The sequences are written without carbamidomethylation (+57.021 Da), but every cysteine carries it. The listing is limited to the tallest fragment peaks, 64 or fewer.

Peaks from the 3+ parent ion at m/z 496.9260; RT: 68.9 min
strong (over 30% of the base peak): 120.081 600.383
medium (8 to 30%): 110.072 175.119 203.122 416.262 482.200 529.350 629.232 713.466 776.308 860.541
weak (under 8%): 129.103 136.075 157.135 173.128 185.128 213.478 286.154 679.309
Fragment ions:
- y1 +R, 175.119
- y3 +LQ, 416.262
- y4 +L, 529.350
- y5 +A, 600.383
- y6 +L, 713.466
- y7 +F, 860.541
- b5, 482.200
- b6 +M[Oxidation], 629.232
- b7 +F, 776.308
- y2-NH3, 286.154
- int. LA-CO, 157.135
- int. LA, 185.128
- imm(H), 110.072
- imm(F), 120.081
Likeliest peptide: HGTDAM[Oxidation]FLALLQR (99%)
PTMs: oxidation on M6; Elemental formula: C65H105N19O19S; Mass error: +0.5 ppm; Matched intensity: 88%; Backbone bonds with an ion: 7 of 12; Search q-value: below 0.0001

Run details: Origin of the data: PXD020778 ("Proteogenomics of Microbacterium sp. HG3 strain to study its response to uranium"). This sample is of Microbacterium sp. origin. Conditions of this sample: strain: HG3. enzyme=trypsin. The peptides were measured on Q Exactive HF.